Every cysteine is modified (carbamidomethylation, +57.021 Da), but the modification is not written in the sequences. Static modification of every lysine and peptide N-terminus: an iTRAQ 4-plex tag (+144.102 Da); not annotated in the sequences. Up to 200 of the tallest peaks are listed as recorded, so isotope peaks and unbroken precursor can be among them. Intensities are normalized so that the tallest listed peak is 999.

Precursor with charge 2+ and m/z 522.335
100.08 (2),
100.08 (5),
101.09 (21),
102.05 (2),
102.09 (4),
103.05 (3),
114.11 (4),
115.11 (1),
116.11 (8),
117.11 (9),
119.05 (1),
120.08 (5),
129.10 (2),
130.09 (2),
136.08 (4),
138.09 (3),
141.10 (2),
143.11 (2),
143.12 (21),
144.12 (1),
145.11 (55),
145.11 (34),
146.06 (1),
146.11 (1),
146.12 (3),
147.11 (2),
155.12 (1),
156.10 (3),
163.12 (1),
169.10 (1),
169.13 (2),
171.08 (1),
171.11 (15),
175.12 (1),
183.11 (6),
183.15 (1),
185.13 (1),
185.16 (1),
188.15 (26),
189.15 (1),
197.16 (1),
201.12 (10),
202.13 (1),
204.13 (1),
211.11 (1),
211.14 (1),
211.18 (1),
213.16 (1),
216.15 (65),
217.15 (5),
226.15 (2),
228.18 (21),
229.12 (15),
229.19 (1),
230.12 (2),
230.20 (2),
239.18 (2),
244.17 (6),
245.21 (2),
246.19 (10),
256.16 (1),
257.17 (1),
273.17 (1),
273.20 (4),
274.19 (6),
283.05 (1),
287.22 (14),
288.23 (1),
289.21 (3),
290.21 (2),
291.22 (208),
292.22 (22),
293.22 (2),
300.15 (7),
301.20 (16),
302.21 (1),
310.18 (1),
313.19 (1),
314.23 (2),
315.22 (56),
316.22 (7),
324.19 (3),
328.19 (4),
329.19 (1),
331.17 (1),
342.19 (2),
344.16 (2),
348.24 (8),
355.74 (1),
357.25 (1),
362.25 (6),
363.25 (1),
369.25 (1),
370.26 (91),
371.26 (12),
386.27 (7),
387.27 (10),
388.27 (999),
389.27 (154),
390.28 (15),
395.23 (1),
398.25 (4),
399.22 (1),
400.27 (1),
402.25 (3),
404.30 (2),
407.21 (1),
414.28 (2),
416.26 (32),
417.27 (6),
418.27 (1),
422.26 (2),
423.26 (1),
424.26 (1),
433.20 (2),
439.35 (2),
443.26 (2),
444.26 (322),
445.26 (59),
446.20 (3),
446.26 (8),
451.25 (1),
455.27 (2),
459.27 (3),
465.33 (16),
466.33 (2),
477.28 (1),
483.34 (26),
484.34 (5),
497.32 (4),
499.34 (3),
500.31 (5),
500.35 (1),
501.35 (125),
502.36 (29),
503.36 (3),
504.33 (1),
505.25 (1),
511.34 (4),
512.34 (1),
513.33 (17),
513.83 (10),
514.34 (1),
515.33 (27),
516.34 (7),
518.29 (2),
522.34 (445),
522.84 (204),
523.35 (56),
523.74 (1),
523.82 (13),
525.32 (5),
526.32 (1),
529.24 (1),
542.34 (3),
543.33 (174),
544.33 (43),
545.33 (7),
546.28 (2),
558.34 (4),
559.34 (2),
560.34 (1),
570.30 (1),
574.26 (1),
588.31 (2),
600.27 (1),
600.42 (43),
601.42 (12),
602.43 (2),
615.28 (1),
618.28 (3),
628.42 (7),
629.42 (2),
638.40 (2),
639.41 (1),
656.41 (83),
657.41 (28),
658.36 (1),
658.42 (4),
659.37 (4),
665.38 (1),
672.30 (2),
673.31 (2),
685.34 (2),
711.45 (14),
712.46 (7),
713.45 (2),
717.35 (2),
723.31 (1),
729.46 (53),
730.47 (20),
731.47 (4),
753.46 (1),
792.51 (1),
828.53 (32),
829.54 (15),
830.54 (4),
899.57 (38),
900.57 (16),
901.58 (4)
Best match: AVEVLPK (0.99)
Molecular formula: C43[13C]6H86N10[15N]2O12
Monoisotopic mass: 1042.6630 Da
Intensity explained: 88%
Taxon: Homo sapiens
Measured neutral mass: 1042.655 Da
Residues the ladder does not order: none
Ion assignments:
| m/z | ion |
|---|---|
| 102.05 | immonium E |
| 114.11 | reporter ion |
| 115.11 | reporter ion |
| 116.11 | reporter ion |
| 117.11 | reporter ion |
| 183.15 | internal LP-28 |
| 185.16 | internal VL-28 |
| 188.15 | a1 |
| 189.15 | a1 isotope |
| 201.12 | internal VE-28 |
| 202.13 | internal VE-28 isotope |
| 211.11 | internal VE-18 |
| 211.14 | internal LP |
| 213.16 | internal VL |
| 216.15 | b1 |
| 217.15 | b1 isotope |
| 229.12 | internal VE |
| 230.12 | internal VE isotope |
| 273.20 | y1-18 |
| 274.19 | y1-17 |
| 287.22 | a2 |
| 288.23 | a2 isotope |
| 291.22 | y1 |
| 292.22 | y1 isotope |
| 293.22 | y1 2nd isotope |
| 310.18 | internal VEV-18 |
| 315.22 | b2 |
| 316.22 | b2 isotope |
| 328.19 | internal VEV |
| 329.19 | internal VEV isotope |
| 370.26 | y2-18 |
| 371.26 | y2-18 isotope |
| 388.27 | y2 |
| 389.27 | y2 isotope |
| 390.28 | y2 2nd isotope |
| 416.26 | a3 |
| 417.27 | a3 isotope |
| 418.27 | a3 2nd isotope |
| 444.26 | b3 |
| 445.26 | b3 isotope |
| 446.26 | b3 2nd isotope |
| 483.34 | y3-18 |
| 484.34 | y3-18 isotope |
| 501.35 | y3 |
| 502.36 | y3 isotope |
| 503.36 | y3 2nd isotope |
| 513.33 | prec-18(2+) |
| 513.83 | prec-18(2+) isotope |
| 514.34 | prec-18(2+) 2nd isotope |
| 515.33 | a4 |
| 516.34 | a4 isotope |
| 522.34 | prec(2+) |
| 522.84 | prec(2+) isotope |
| 523.35 | prec(2+) 2nd isotope |
| 525.32 | b4-18 |
| 526.32 | b4-18 isotope |
| 543.33 | b4 |
| 544.33 | b4 isotope |
| 545.33 | b4 2nd isotope |
| 600.42 | y4 |
| 601.42 | y4 isotope |
| 602.43 | y4 2nd isotope |
| 628.42 | a5 |
| 629.42 | a5 isotope |
| 638.40 | b5-18 |
| 639.41 | b5-18 isotope |
| 656.41 | b5 |
| 657.41 | b5 isotope |
| 658.42 | b5 2nd isotope |
| 711.45 | y5-18 |
| 712.46 | y5-18 isotope |
| 713.45 | y5-18 2nd isotope |
| 729.46 | y5 |
| 730.47 | y5 isotope |
| 731.47 | y5 2nd isotope |
| 753.46 | b6 |
| 828.53 | y6 |
| 829.54 | y6 isotope |
| 830.54 | y6 2nd isotope |

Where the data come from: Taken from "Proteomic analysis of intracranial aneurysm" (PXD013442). The sample was prepared from Homo sapiens. The digestion used trypsin. Instrument: LTQ Orbitrap (fragmentation by HCD).